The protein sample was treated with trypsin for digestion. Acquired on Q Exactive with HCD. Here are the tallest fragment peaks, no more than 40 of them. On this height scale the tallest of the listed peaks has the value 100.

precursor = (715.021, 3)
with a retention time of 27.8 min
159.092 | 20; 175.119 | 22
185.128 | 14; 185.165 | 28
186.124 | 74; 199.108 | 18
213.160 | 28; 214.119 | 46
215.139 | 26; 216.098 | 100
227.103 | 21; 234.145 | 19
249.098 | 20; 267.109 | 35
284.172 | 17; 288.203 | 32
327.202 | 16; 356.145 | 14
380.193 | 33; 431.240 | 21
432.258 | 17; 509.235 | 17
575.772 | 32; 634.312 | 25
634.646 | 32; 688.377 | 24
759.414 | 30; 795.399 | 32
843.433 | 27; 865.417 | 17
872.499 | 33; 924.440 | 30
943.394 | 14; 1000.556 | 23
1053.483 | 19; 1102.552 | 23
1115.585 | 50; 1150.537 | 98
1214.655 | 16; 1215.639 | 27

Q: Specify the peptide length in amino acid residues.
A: Number of residues: 18.

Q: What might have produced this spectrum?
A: IEHELGWKPEESFESGIR
Estimated probability: 99%

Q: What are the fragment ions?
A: 1150.54: y10 | 380.19: b3 | 634.65: y16^3+ M+1 | 795.40: y7 | 575.77: y10^2+ | 288.20: y2 | 924.44: y8 | 215.14: a2 | 634.31: y16^3+ | 175.12: y1 | 159.09: imm(W) | 1053.48: y9 | 865.42: b7 | 432.26: y4 | 509.24: b4 | 356.15: internal PEE
Further peaks fit a co-eluting peptide: NVLTGTPHIFDSK (2+, m/z 714.88): 214.12: b2 | 234.15: y2 | 327.20: b3 | 843.43: y7 | 1102.55: y10 | 1215.64: y11